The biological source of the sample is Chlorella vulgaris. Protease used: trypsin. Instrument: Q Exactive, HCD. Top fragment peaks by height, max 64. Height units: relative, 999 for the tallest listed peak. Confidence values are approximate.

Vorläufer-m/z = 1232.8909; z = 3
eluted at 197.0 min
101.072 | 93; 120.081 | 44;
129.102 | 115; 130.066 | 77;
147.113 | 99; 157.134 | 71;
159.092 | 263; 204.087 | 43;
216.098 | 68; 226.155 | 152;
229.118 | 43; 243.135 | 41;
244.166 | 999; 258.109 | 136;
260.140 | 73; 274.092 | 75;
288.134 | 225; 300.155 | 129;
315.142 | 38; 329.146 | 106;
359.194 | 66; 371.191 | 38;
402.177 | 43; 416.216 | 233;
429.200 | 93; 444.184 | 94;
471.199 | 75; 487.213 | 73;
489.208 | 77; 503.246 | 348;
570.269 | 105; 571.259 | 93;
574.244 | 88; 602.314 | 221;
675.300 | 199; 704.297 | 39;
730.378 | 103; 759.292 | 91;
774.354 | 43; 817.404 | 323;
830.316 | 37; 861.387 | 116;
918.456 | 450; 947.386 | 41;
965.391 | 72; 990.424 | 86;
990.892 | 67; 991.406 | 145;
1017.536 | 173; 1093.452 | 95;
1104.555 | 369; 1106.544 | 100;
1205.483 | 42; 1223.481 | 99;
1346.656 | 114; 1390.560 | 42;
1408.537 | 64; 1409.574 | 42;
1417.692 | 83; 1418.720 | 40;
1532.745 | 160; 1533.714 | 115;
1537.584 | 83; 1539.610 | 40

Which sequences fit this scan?
TWNSVDDFQEGEEWQEALDALESVTSQVSGDPK (0.99)

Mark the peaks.
y1 147.113, y2 244.166, y3 359.194, y4 416.216, y5 503.246, y6 602.314, y7 730.378, y8 817.404, y9 918.456, y10 1017.536, y11 1104.555, y13 1346.656, y14 1417.692, y15 1532.745, b2 288.134, b3 402.177, b4 489.208, b8 965.391, b9 1093.452, b13 1537.584, y1-H2O 129.102, y2-H2O 226.155, b4-H2O 471.199, b5-H2O 570.269, b5-NH3 571.259, b8-H2O 947.386, b10-NH3 1205.483, b12-H2O 1390.560, a2 260.140, internal SQ 216.098, internal LD 229.118, internal LE 243.135, internal QE 258.109, internal ALD 300.155, internal QEA 329.146, internal ALDA 371.191, internal EALD 429.200, imm. Q 101.072, imm. F 120.081, imm. W 159.092

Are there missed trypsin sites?
No missed sites.